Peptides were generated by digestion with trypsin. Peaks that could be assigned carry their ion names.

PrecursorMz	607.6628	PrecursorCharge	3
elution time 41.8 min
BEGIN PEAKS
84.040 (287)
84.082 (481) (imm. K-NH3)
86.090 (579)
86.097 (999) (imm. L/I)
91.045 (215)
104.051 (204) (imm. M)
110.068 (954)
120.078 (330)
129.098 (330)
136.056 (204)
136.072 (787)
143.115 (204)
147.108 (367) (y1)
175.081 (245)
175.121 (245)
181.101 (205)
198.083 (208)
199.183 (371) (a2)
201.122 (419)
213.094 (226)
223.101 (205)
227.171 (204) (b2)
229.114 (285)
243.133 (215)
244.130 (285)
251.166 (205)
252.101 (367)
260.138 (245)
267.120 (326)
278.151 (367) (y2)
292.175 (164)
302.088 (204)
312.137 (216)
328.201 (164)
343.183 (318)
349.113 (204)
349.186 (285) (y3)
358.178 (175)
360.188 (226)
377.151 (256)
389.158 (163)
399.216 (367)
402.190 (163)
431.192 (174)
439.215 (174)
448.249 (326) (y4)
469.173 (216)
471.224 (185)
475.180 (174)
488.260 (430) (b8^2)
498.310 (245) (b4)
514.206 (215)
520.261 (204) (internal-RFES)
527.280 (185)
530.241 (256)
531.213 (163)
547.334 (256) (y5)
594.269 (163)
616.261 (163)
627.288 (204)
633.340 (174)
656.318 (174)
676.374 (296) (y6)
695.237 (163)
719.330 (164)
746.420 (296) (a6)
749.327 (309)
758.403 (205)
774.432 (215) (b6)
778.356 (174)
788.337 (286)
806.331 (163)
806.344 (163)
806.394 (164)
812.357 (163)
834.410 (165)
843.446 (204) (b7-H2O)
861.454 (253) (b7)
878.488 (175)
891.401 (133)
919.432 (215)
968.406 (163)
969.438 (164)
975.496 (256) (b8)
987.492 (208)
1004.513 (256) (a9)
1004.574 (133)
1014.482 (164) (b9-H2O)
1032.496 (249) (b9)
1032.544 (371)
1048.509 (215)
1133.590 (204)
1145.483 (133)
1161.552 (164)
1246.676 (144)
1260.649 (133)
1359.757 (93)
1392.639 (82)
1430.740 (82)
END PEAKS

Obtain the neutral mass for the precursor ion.
Applying (m/z − 1.00728) × 3 yields 1819.967 Da.

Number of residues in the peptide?
Residues: 16.

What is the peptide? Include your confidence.
IIDRFESNGLEVVAMK
Confidence: firm, 99%

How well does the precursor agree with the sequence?
Theory gives m/z 607.6573; the error is then +9.0 ppm.

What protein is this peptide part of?
Nucleoside diphosphate kinase (ndk, P56075, Helicobacter pylori), residues 22 to 37.

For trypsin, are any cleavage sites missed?
1: after R4.